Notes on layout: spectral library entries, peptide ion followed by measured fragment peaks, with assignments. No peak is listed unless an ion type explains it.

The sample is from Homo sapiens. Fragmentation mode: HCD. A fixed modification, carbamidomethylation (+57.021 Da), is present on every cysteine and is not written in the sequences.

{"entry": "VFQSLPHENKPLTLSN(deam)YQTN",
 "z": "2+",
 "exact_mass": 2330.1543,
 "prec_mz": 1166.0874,
 "mzs": [1756.85, 1157.58, 727.29, 1180.61, 444.22, 606.30, 462.23, 1151.56, 878.93, 375.20, 101.07, 1604.88, 362.17, 344.16, 1739.83, 276.13, 133.06, 219.15, 292.13, 234.11, 903.97, 247.14, 1806.95, 1390.75, 557.31, 1691.92, 547.32, 575.32, 938.47, 1052.52, 525.23, 216.10, 508.20, 120.08, 407.16, 1049.54, 1100.56, 640.26, 1523.75, 345.14, 870.42, 1157.08, 136.08, 1491.80, 494.19, 986.01, 809.44, 840.37, 230.11, 235.12, 507.22, 1279.66, 710.27, 1134.53, 1970.02, 1393.70, 1035.51, 1738.85, 1100.06, 1674.90, 1522.74, 1034.51, 393.18, 622.25, 1473.79, 478.20, 985.51, 941.42, 1673.90, 364.16],
 "intensities": [1.00, 0.70, 0.67, 0.60, 0.60, 0.55, 0.55, 0.51, 0.51, 0.49, 0.49, 0.45, 0.43, 0.42, 0.40, 0.39, 0.36, 0.36, 0.34, 0.33, 0.33, 0.33, 0.32, 0.31, 0.30, 0.30, 0.28, 0.28, 0.27, 0.27, 0.26, 0.25, 0.25, 0.25, 0.24, 0.24, 0.23, 0.23, 0.22, 0.20, 0.20, 0.20, 0.19, 0.19, 0.18, 0.17, 0.17, 0.16, 0.16, 0.16, 0.15, 0.15, 0.15, 0.15, 0.14, 0.14, 0.14, 0.14, 0.13, 0.13, 0.13, 0.12, 0.12, 0.12, 0.12, 0.11, 0.10, 0.10, 0.10, 0.09],
 "annotation": ["y15", "parent-NH3++", "y6", "b10", "b4-H2O", "internal PHENK", "b4", "y10", "y15++", "b3", "Q immonium", "b14", "y3", "y3-H2O", "y15-NH3", "internal FQ", "y1", "a2", "internal YQ", "y2", "b16++", "b2", "b16", "b12", "b5-H2O", "b15", "a5", "b5", "b8", "b9", "y4", "y2-H2O", "y4-NH3", "F immonium", "internal N(deam)YQ", "b18++", "b19++ iso1", "y5", "y13 iso1", "y3-NH3", "y15-NH3++", "parent-H2O++", "Y immonium", "b13", "internal SN(deam)YQ", "b17++ iso1", "b7", "y7", "internal QT", "internal PH", "y4-H2O", "y11", "y6-NH3", "y10-NH3", "b17", "y12", "b9-H2O iso1", "y15-H2O", "b19++", "b15-NH3", "y13", "b9-H2O", "internal YQT", "y5-H2O", "b13-H2O", "internal PHEN", "b17++", "y8", "b15-H2O", "internal PHE"]}
Match confidence: confident

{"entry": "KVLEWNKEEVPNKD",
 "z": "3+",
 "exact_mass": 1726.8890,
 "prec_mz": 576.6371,
 "mzs": [558.27, 473.24, 340.20, 572.30, 262.14, 456.21, 830.38, 701.34, 751.37, 228.17, 656.38, 341.26, 800.40, 470.30, 750.87, 211.14, 753.39, 455.22, 770.42, 898.51, 486.26, 342.20, 159.09, 1255.67, 244.13, 958.48, 412.16, 430.17, 742.36, 452.28, 134.04, 429.22, 683.34, 324.23, 439.27, 453.27, 628.34, 323.24, 376.19],
 "intensities": [1.00, 0.96, 0.30, 0.23, 0.20, 0.19, 0.18, 0.14, 0.12, 0.10, 0.09, 0.09, 0.09, 0.09, 0.08, 0.08, 0.08, 0.08, 0.08, 0.08, 0.07, 0.07, 0.07, 0.07, 0.04, 0.04, 0.04, 0.03, 0.03, 0.03, 0.03, 0.03, 0.03, 0.03, 0.03, 0.03, 0.02, 0.02, 0.02],
 "annotation": ["internal EWNK", "y4", "internal PNK", "y5", "y2", "y4-NH3", "y7", "y6", "y12++ iso1", "b2", "b5", "b3", "y13++", "b4", "y12++", "b2-NH3", "b6-NH3", "y4-H2O", "b6", "b7", "internal KEEV", "internal VLE", "W immonium", "b10", "y2-H2O", "y8", "internal EWN-H2O", "internal EWN", "y12-NH3++", "b4-H2O", "y1", "internal WNK", "y6-H2O", "b3-NH3", "internal VPNK", "b4-NH3", "b10++", "b3-H2O", "y3"]}
Match confidence: confident

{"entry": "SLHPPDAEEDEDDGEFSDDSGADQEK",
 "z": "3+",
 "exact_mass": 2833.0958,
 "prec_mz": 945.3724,
 "mzs": [1051.42, 1198.49, 964.39, 734.33, 120.08, 849.36, 754.29, 647.30, 847.40, 976.44, 599.75, 519.24, 1636.62, 1091.47, 809.81, 102.06, 819.32, 1450.56, 1335.53, 818.82, 590.28, 245.08, 1220.51, 1507.58, 338.18, 1033.41, 404.21, 417.12, 892.85, 1384.55, 110.07, 360.10, 590.74, 465.16, 235.11, 745.29, 173.13, 1327.52, 892.35, 187.07, 718.36, 610.76, 510.22, 387.18, 725.79, 1181.46, 320.17],
 "intensities": [1.00, 0.64, 0.52, 0.34, 0.33, 0.32, 0.29, 0.24, 0.19, 0.19, 0.19, 0.18, 0.17, 0.15, 0.15, 0.13, 0.13, 0.12, 0.12, 0.11, 0.11, 0.10, 0.09, 0.09, 0.08, 0.07, 0.07, 0.07, 0.07, 0.07, 0.07, 0.06, 0.06, 0.06, 0.06, 0.06, 0.06, 0.05, 0.05, 0.05, 0.05, 0.05, 0.05, 0.05, 0.04, 0.04, 0.04],
 "annotation": ["y10", "y11", "y9", "y7", "F immonium", "y8", "b14++", "y6", "b8", "b9", "y11++", "y4", "b15", "b10", "b15-H2O++", "E immonium", "b15++ iso1", "b13", "b12", "b15++", "y5", "internal ED", "b11", "b14", "b3", "y10-H2O", "y3", "internal EDDG", "b16++ iso1", "y13", "H immonium", "internal DED", "y11-H2O++", "internal FSDD", "internal FS", "b14-H2O++", "a2", "y12", "b16++", "internal DA", "b7", "b11++", "internal PPDAE", "y3-NH3", "b13++", "y11-NH3", "b3-H2O"]}
Match confidence: confident